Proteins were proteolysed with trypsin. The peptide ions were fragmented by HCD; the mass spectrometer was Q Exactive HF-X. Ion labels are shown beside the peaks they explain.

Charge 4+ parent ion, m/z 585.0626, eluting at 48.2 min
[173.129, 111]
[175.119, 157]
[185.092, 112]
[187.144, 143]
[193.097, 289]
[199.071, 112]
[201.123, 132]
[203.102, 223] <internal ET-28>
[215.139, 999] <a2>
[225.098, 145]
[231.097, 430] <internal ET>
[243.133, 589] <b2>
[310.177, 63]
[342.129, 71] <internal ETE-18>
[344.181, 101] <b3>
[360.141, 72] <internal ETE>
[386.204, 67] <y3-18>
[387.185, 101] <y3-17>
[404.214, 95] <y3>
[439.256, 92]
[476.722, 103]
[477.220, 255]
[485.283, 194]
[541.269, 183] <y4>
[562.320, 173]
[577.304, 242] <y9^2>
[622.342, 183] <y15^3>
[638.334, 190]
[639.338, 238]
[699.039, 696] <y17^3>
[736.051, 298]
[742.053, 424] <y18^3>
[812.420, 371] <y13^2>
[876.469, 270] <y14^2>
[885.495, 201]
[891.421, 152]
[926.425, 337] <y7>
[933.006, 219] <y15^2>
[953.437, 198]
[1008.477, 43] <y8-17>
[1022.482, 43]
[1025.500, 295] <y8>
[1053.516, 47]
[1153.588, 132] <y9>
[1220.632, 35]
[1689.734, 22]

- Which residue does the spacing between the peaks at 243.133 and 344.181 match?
  Measured gap 101.048 versus residue mass 101.048: a match to threonine (T).

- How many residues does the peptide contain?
  It contains 19 residues.

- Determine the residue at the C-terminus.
  Residue: lysine (K).

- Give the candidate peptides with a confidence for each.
  1. IETELKEELVKVEQQHQEK: very high

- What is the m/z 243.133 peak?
  That peak, m/z 243.133, is b2: the first 2 residues (IE), charge 1+.

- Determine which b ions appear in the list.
  b2 and b3.